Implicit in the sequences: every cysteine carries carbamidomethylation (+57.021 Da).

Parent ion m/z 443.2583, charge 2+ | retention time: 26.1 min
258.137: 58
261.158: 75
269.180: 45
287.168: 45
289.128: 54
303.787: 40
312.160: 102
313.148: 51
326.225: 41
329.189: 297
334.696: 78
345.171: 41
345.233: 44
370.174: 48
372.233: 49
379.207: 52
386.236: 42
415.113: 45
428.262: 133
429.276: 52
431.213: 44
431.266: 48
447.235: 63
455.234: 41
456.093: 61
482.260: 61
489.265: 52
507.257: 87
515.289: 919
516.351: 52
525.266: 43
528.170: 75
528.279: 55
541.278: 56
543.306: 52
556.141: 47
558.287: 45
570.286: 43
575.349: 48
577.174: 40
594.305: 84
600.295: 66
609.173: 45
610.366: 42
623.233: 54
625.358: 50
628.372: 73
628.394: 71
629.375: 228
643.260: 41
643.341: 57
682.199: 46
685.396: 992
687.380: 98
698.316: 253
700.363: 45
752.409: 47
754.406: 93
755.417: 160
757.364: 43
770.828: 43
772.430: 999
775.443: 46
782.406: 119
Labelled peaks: 329.189 [y3 +PGR], 428.262 [y4 +V], 515.289 [y5 +S], 628.372 [y6 +L], 685.396 [y7 +G], 772.430 [y8 +S], 312.160 [y3-17], 610.366 [y6-18], 334.696 [y7-17(2+)], 754.406 [y8-18], 755.417 [y8-17]
Rank 1: LSGLSVPGR
Probability: 0.99
Mods: none
Theoretical neutral mass: 884.5080 Da
Intensity explained: 55%
Cleavages seen: 6 of 8
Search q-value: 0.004
Source protein: Pentapeptide repeat protein (CCNA_02343, A0A0H3C8U2)
Taxon: Caulobacter vibrioides
Cleavage: one end was not made by the enzyme
Residues the ladder does not order: P7-R9

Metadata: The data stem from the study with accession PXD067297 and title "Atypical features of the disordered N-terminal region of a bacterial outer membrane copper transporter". The specimen is from Caulobacter vibrioides NA1000. Sample details: strain: NA1000; medium: PYE. The peptides come from proteins digested with trypsin. Instrument of acquisition: timsTOF Pro.